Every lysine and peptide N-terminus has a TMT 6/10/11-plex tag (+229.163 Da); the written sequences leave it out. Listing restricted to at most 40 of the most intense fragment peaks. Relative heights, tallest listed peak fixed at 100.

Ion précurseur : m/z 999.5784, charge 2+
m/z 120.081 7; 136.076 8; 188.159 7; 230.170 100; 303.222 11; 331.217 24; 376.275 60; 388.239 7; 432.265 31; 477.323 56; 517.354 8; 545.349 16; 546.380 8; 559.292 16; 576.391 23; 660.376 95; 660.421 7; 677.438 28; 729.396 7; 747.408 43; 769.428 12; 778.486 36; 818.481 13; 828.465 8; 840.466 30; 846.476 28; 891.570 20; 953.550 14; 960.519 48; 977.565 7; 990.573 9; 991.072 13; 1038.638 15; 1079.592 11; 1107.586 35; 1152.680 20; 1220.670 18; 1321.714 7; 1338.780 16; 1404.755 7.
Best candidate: TTLDSVNFLTTVTK
Match confidence: confident, 99%
Alternative assignments: none found
Modified residues: only the fixed ones | Molecular formula: C84[13C]8H154N18[15N]2O28 | Theoretical neutral mass: 1997.1451 Da | Precursor mass error: -1.4 ppm | Matched intensity: 87% | Protein match: LD21067p (PAPLA1, Q9VLS7) | Protein positions: 1856-1869 | Organism: Drosophila melanogaster | Residues whose order the peaks leave open: none
Peak labels: 120.081 (imm F); 230.170 (tag ion); 303.222 (a1); 331.217 (b1); 376.275 (y1); 432.265 (b2); 477.323 (y2); 517.354 (a3); 545.349 (b3); 576.391 (y3); 660.376 (b4); 677.438 (y4); 729.396 (b5-H2O); 747.408 (b5); 778.486 (y5); 818.481 (a6); 828.465 (b6-H2O); 846.476 (b6); 891.570 (y6); 960.519 (b7); 990.573 (p-H2O++); 991.072 (p-NH3++); 1038.638 (y7); 1079.592 (a8); 1107.586 (b8); 1152.680 (y8); 1220.670 (b9); 1321.714 (b10); 1338.780 (y10); 1404.755 (b11-H2O)

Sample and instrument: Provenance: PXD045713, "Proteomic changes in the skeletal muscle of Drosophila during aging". The sample analysed here came from Drosophila melanogaster. Conditions of this sample: run type: fraction series; strain: w1118; material: thorax (skeletal muscle), male; mixed conditions: age 1 week and 8 weeks; fraction: 6. Protease for the digest: trypsin. The instrument in this experiment was Orbitrap Fusion; ions were fragmented by HCD.